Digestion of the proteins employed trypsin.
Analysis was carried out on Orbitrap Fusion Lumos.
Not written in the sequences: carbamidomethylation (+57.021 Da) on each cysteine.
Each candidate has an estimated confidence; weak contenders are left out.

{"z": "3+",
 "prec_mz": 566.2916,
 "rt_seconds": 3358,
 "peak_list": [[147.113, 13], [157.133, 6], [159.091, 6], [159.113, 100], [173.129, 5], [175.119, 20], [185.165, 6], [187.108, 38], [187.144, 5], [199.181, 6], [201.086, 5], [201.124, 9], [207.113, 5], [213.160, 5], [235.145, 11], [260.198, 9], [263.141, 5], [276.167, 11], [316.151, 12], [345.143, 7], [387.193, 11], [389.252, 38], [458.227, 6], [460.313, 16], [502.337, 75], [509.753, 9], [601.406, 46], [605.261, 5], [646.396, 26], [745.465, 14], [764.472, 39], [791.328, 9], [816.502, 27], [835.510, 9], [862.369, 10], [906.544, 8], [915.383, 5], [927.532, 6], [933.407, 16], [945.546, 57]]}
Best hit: none found